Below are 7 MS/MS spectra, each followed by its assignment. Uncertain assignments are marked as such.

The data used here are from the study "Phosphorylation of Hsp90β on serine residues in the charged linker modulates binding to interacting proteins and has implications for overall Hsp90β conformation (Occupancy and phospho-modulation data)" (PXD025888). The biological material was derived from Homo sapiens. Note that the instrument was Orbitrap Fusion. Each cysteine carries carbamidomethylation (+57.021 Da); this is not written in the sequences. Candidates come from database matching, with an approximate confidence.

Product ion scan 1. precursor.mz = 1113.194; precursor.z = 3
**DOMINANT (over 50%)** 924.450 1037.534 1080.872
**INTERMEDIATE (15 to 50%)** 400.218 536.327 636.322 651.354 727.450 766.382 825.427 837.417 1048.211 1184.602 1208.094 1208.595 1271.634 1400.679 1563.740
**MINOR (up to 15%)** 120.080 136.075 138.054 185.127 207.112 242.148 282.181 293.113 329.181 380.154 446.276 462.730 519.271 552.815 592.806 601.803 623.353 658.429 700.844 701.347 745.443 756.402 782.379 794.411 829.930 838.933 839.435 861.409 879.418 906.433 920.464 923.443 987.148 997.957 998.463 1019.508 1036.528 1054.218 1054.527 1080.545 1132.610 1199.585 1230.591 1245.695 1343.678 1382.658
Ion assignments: 185.127 y1 +R(+10), 242.148 y2 +G, 329.181 y3 +S, 400.218 y4 +A, 536.327 y5 +K(+8), 651.354 y6 +D, 766.382 y7 +D, 837.417 y8 +A, 924.450 y9 +S, 462.730 y9(2+), 1037.534 y10 +L, 519.271 y10(2+), 1184.602 y11 +F, 592.806 y11(2+), 1271.634 y12 +S, 636.322 y12(2+), 1563.740 y14 +YE, 782.379 y14(2+), 861.409 y16(2+) +SA, 997.957 y19(2+) +GSE, 1208.094 y23(2+), 380.154 b3 +VLS(ph), 756.402 b6 +PLR(+10), 1230.591 b10, 1343.678 b11 +I, 906.433 y9-H2O, 1199.585 y23-NH3(2+), 282.181 b3-H3PO4, 658.429 b6-H3PO4, 825.427 b7-H3PO4, 1132.610 b10-H3PO4, 1245.695 b11-H3PO4, 623.353 b11-H3PO4(2+), 838.933 b16-H3PO4(2+), 879.418 b16-NH3(2+), 920.464 b17-H3PO4(2+), 1080.545 precursor-H3PO4(3+), 293.113 int. YE, 120.080 Imm-F, 136.075 Imm-Y, 839.435 b16-H3PO4(2+) M+1, 998.463 y19(2+) M+1, 1208.595 y23(2+) M+1
Putative IDs:
  VLS(ph)PLR(+10)S(ph)PPLIGSESAYESFLSADDK(+8)ASGR(+10): 99%
Explained intensity: 74%

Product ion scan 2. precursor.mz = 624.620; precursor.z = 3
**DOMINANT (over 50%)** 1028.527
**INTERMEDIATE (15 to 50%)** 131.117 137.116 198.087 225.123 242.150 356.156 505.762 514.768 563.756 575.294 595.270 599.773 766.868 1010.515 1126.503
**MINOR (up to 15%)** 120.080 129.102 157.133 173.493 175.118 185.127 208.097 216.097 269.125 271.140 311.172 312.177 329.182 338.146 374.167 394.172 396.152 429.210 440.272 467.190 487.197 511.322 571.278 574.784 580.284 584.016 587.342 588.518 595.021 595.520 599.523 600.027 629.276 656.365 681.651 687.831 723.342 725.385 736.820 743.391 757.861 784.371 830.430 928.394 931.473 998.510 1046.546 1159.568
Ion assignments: 175.118 y1 +R, 312.177 y2 +H, 440.272 y3 +K, 587.342 y4 +F, 928.394 y7 +SSS(ph), 1126.503 y9 +PT, 563.756 y9(2+), 629.276 y10(2+) +M, 736.820 y13(2+) +GSA, 242.150 b2 +LQ, 329.182 b3 +S, 656.365 y5-H3PO4, 743.391 y6-H3PO4, 830.430 y7-H3PO4, 931.473 y8-H3PO4, 1028.527 y9-H3PO4, 514.768 y9-H3PO4(2+), 1159.568 y10-H3PO4, 580.284 y10-H3PO4(2+), 687.831 y13-H3PO4(2+), 766.868 y15-H3PO4(2+), 225.123 b2-NH3, 311.172 b3-H2O, 198.087 int. QS-H2O, 216.097 int. QS, 120.080 Imm-F
Putative IDs:
  LQSAGSAMPTSSS(ph)FKHR: 85%
  LQSAGSAMPTSS(ph)SFKHR: 10%
Positional isomers that this scan does not fully resolve.
Explained intensity: 53%

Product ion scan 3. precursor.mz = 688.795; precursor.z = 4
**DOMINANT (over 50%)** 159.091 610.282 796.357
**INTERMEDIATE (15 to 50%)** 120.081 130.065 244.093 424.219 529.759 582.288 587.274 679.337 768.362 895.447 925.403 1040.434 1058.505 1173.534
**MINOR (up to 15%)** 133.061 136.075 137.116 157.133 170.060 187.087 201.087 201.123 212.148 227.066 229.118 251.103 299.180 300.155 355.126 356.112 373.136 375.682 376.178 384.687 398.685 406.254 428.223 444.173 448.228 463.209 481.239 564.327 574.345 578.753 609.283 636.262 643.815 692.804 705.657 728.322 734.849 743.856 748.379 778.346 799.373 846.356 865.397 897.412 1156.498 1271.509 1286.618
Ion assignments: 212.148 y2 +GK(+8), 299.180 y3 +S, 428.223 y4 +E, 564.327 y5 +K(+8), 846.356 y7 +S(ph)D, 1156.498 y9 +YF, 578.753 y9(2+), 1271.509 y10 +D, 636.262 y10(2+), 692.804 y11(2+) +L, 728.322 y12(2+) +A, 424.219 b4, 481.239 b5 +G, 610.282 b6 +E, 796.357 b7 +W, 398.685 b7(2+), 925.403 b8 +E, 463.209 b8(2+), 1040.434 b9 +D, 137.116 y1-H2O, 748.379 y7-H3PO4, 895.447 y8-H3PO4, 448.228 y8-H3PO4(2+), 1058.505 y9-H3PO4, 529.759 y9-H3PO4(2+), 1173.534 y10-H3PO4, 587.274 y10-H3PO4(2+), 1286.618 y11-H3PO4, 643.815 y11-H3PO4(2+), 743.856 y13-H3PO4(2+), 865.397 y15-H3PO4(2+), 778.346 b7-H2O, 582.288 a6, 768.362 a7, 897.412 a8, 201.087 int. AE, 201.123 int. LD-CO, 229.118 int. LD, 244.093 int. DQ, 300.155 int. ALD, 355.126 int. EDQ-H2O, 373.136 int. EDQ, 444.173 int. DQEA, 120.081 Imm-F, 136.075 Imm-Y, 159.091 Imm-W
Putative IDs:
  GR(+10)AEGEWEDQEALDYFS(ph)DK(+8)ESGK(+8): 99%
Explained intensity: 79%

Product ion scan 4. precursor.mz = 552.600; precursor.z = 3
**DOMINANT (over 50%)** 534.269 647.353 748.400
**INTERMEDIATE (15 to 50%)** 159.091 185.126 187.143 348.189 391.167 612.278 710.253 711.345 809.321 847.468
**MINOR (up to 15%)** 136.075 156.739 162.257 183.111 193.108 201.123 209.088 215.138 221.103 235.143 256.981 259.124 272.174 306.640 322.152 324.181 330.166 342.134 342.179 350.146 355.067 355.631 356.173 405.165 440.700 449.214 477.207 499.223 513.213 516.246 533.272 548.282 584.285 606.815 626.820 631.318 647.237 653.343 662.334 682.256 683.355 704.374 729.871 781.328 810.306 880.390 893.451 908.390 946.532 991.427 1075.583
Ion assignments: 185.126 y1 +R(+10), 348.189 y2 +Y, 534.269 y3 +W, 647.353 y4 +L, 324.181 y4(2+), 748.400 y5 +T, 847.468 y6 +V, 946.532 y7 +V, 1075.583 y8 +E, 710.253 b5, 355.631 b5(2+), 809.321 b6 +V, 405.165 b6(2+), 908.390 b7 +V, 259.124 y3-NH3(2+), 729.871 y11-H3PO4(2+), 612.278 b5-H3PO4, 306.640 b5-H3PO4(2+), 711.345 b6-H3PO4, 356.173 b6-H3PO4(2+), 991.427 b8-H2O, 235.143 a2, 682.256 a5, 781.328 a6, 880.390 a7, 183.111 int. VT-H2O, 187.143 int. TL-CO, 201.123 int. VT, 215.138 int. TL, 322.152 int. WY-CO, 350.146 int. WY, 136.075 Imm-Y, 159.091 Imm-W
Putative IDs:
  VYT(ph)HEVVTLWYR(+10): 99%
Explained intensity: 78%

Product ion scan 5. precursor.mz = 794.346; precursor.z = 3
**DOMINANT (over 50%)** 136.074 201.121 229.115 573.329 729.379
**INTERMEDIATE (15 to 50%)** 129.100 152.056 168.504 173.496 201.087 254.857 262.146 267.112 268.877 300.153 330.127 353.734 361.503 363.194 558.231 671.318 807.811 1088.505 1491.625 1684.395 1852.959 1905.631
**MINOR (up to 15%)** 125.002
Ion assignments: -
Putative IDs: unknown

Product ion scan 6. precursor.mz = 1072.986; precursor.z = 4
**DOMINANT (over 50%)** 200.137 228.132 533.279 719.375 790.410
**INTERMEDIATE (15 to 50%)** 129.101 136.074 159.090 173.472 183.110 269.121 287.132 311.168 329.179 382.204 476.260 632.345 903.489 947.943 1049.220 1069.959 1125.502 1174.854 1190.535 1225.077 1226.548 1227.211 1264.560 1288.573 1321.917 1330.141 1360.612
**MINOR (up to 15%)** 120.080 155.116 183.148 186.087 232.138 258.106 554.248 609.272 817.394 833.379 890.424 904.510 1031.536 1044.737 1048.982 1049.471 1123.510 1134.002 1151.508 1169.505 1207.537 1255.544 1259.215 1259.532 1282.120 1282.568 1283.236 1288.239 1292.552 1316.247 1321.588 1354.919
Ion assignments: -
Putative IDs: unknown

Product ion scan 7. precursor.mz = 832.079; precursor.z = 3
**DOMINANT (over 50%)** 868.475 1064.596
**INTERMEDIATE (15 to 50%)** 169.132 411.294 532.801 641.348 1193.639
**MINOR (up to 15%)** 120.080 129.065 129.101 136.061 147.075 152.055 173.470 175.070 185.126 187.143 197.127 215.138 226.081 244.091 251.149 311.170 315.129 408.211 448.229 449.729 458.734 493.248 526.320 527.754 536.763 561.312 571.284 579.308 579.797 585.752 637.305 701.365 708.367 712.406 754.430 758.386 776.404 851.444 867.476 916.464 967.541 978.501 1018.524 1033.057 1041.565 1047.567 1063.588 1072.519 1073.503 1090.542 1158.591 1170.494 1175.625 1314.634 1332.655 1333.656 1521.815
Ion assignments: 185.126 y1 +R(+10), 411.294 y3 +LI, 526.320 y4 +D, 641.348 y5 +D, 754.430 y6 +I, 868.475 y7 +N, 967.541 y8 +V, 1064.596 y9 +P, 532.801 y9(2+), 1193.639 y10 +E, 1521.815 y13 +NTI, 1041.565 y18(2+), 175.070 b2 +SS, 851.444 y7-NH3, 1047.567 y9-NH3, 1175.625 y10-H2O, 1033.057 y18-NH3(2+), 244.091 b3-H3PO4, 315.129 b4-H3PO4, 1170.494 b11-H2O, 585.752 b11-H2O(2+), 1332.655 b13-H3PO4, 147.075 a2, 169.132 int. PV-CO, 187.143 int. TI-CO, 197.127 int. PV, 215.138 int. TI, 251.149 int. HI, 311.170 int. PNV, 448.229 int. PNVH, 561.312 int. PNVHI, 1333.656 b13-H3PO4 M+1
Putative IDs:
  SSS(ph)APNVHINTIEPVNIDDLIR(+10): 85%
  SS(ph)SAPNVHINTIEPVNIDDLIR(+10): 10%
  S(ph)SSAPNVHINTIEPVNIDDLIR(+10): 5%
Positional isomers that this scan does not fully resolve.
Explained intensity: 73%